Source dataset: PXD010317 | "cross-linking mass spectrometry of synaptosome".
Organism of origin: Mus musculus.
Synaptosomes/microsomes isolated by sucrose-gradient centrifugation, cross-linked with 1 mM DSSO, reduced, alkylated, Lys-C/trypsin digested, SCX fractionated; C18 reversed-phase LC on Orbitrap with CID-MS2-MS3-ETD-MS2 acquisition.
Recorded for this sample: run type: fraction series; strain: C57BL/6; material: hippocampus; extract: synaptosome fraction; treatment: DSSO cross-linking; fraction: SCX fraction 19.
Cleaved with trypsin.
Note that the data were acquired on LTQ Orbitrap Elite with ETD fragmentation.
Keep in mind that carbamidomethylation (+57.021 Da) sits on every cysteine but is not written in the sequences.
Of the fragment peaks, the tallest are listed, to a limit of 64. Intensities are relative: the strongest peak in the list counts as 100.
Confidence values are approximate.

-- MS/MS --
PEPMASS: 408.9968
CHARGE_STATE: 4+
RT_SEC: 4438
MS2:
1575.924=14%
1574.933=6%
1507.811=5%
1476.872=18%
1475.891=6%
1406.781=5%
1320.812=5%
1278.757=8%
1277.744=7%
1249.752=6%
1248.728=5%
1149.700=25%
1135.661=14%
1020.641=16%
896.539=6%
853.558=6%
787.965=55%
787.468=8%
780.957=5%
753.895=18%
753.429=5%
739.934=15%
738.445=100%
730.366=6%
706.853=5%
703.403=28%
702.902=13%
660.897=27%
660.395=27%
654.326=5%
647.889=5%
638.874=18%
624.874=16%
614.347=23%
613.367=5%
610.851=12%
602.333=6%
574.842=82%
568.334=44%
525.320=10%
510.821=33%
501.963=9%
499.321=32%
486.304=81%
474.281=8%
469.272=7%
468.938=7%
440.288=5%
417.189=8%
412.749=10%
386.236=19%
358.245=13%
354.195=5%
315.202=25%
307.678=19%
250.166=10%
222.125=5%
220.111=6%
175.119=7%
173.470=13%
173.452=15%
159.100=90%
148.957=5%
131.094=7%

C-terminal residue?
Arginine, symbol R.

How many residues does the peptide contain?
14 amino acid residues.

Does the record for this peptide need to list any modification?
Modifications to report: none.

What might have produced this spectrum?
- LVQQRPALPDLARR [99%]

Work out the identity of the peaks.
159.100	z1
175.119	y1
250.166	z4(2+)
307.678	z5(2+)
315.202	z2
358.245	c3
386.236	z3
412.749	z7(2+)
468.938	z12(3+)
469.272	z12(3+) M+1
486.304	c4
499.321	z4
501.963	z13(3+)
510.821	c9(2+)
568.334	c10(2+)
574.842	z10(2+)
614.347	z5
624.874	c11(2+)
638.874	z11(2+)
660.395	c12(2+)
660.897	c12(2+) M+1
702.902	z12(2+)
738.445	c13(2+)
896.539	z8+H
1020.641	c9
1135.661	c10
1277.744	z11+H
1278.757	z11+H M+1
1475.891	c13

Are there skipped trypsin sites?
Missed cleavage count: 1; located after R13.

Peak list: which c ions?
c3, c4, c9, c10, c11, c12 and c13.

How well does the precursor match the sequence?
m/z (calc) = 408.9969; error = -0.2 ppm.